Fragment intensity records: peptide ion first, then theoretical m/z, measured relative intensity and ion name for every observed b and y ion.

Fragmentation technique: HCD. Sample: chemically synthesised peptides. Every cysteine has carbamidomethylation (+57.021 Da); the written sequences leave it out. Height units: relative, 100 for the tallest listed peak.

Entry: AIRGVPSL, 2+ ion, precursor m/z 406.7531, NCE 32
<peaks>
(132.102,34) (y1)
(185.128,1) (b2)
(219.134,8) (y2)
(249.163,1) (b5 2+)
(297.690,16) (b6 2+)
(316.187,20) (y3)
(341.230,7) (b3)
(398.251,18) (b4)
(497.319,100) (b5)
(628.378,4) (y6)
(681.404,36) (b7)
</peaks>

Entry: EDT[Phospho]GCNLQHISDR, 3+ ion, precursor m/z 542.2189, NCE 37
<peaks>
(175.119,56) (y1)
(245.077,4) (b2)
(290.146,7) (y2)
(314.164,26) (y5 2+)
(377.178,59) (y3)
(434.735,11) (y7 2+)
(490.262,71) (y4)
(491.757,24) (y8 2+)
(571.772,22) (y9 2+)
(600.283,27) (y10 2+)
(627.321,100) (y5)
(755.379,47) (y6)
(868.464,15) (y7)
(982.506,15) (y8)
</peaks>

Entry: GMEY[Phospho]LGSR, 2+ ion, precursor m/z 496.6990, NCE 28
<peaks>
(175.119,9) (y1)
(189.069,30) (b2)
(262.151,8) (y2)
(318.112,10) (b3)
(319.172,42) (y3)
(402.668,7) (y6 2+)
(432.257,41) (y4)
(468.188,11) (y7 2+)
(561.141,8) (b4)
(675.286,62) (y5)
(804.329,100) (y6)
</peaks>

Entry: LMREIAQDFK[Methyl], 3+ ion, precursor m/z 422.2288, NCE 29
<peaks>
(161.128,11) (y1)
(245.132,1) (b2)
(265.641,3) (b4 2+)
(308.197,100) (y2)
(322.183,1) (b5 2+)
(401.233,3) (b3)
(423.224,11) (y3)
(510.777,8) (y8 2+)
(530.276,18) (b4)
(551.282,17) (y4)
(576.298,31) (y9 2+)
(622.320,15) (y5)
(643.360,16) (b5)
(714.397,11) (b6)
(864.446,1) (y7)
</peaks>

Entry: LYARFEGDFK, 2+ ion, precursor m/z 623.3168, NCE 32
<peaks>
(147.113,23) (y1)
(277.155,6) (b2)
(294.181,53) (y2)
(409.208,1) (y3)
(466.230,4) (y4)
(476.730,2) (b8 2+)
(485.243,1) (y8 2+)
(504.293,3) (b4)
(566.775,4) (y9 2+)
(742.341,2) (y6)
(780.404,8) (b6)
(837.425,2) (b7)
(898.442,1) (y7)
(952.452,100) (b8)
(969.479,7) (y8)
(1099.521,10) (b9)
(1132.542,3) (y9)
</peaks>

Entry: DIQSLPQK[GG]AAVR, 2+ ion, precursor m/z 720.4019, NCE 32
<peaks>
(175.119,3) (y1)
(229.118,8) (b2)
(274.187,1) (y2)
(345.224,3) (y3)
(357.177,12) (b3)
(416.262,4) (y4)
(442.259,19) (y7 2+)
(444.209,13) (b4)
(498.801,3) (y8 2+)
(606.346,1) (y10 2+)
(658.399,3) (y5)
(786.458,3) (y6)
(883.511,100) (y7)
(996.595,9) (y8)
(1083.627,18) (y9)
(1211.686,4) (y10)
</peaks>

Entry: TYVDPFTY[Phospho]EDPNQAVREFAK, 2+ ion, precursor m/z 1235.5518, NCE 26
<peaks>
(265.118,3) (b2)
(364.187,1) (b3)
(365.218,2) (y3)
(479.214,3) (b4)
(650.362,3) (y5)
(723.335,2) (b6)
(749.430,2) (y6)
(820.468,2) (y7)
(824.383,2) (b7)
(874.388,2) (y14 2+)
(996.449,100) (y16 2+)
(1053.962,14) (y17 2+)
(1067.412,2) (b8)
(1103.496,7) (y18 2+)
(1126.980,2) (b18 2+)
(1159.622,27) (y10)
(1162.499,4) (b19 2+)
(1196.455,1) (b9)
(1274.649,4) (y11)
(1311.482,12) (b10)
(1403.691,2) (y12)
</peaks>